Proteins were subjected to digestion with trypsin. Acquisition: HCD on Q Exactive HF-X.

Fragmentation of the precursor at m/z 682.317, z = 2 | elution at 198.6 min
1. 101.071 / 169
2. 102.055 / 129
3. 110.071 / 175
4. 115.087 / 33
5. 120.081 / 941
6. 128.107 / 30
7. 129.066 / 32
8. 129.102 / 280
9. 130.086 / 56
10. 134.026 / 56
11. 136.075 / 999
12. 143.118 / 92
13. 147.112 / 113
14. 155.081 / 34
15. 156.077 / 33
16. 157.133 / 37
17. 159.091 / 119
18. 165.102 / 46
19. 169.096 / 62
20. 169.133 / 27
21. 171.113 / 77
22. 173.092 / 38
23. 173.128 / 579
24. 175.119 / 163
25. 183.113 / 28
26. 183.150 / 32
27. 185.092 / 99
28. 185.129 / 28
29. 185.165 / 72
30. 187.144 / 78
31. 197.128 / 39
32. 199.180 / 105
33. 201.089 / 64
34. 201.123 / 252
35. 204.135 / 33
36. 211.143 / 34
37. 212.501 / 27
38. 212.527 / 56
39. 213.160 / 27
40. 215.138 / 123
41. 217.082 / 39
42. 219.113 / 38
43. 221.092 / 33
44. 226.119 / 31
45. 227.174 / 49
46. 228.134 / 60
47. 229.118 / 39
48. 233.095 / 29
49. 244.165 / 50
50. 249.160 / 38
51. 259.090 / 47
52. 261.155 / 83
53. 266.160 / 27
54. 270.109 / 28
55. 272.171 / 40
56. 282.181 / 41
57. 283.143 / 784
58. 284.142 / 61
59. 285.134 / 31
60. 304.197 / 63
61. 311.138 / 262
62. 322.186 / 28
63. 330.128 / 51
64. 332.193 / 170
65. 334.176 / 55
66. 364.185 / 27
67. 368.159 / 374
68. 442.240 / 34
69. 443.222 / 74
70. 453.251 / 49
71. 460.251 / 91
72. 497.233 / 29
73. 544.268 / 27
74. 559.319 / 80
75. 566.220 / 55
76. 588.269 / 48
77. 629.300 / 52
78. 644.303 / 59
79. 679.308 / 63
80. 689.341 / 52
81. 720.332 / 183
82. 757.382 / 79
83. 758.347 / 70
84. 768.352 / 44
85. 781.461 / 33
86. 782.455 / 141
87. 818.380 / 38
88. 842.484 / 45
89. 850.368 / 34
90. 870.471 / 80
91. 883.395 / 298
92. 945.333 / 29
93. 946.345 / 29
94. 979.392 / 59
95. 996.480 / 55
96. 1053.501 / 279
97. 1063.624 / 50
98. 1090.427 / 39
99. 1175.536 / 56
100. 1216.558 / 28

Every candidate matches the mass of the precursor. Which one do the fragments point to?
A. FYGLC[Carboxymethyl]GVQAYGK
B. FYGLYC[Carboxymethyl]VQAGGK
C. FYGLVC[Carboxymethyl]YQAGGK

Answer B: FYGLYC[Carboxymethyl]VQAGGK. Ion types: b and y; matched: 8 for A, 14 for B and 11 for C.

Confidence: good, 90%
Peak labels: 101.071 (immonium Q), 120.081 (immonium F), 129.066 (internal AG), 129.102 (y1-H2O), 130.086 (y1-NH3), 136.075 (immonium Y), 143.118 (internal GL-CO), 147.112 (y1), 171.113 (internal GL), 204.135 (y2), 221.092 (internal YG), 228.134 (internal VQ), 261.155 (y3), 283.143 (a2), 311.138 (b2), 332.193 (y4), 334.176 (internal YGL), 368.159 (b3), 443.222 (y5-NH3), 460.251 (y5), 559.319 (y6), 644.303 (b5), 720.332 (y7), 883.395 (y8), 996.480 (y9), 1053.501 (y10), 1216.558 (y11)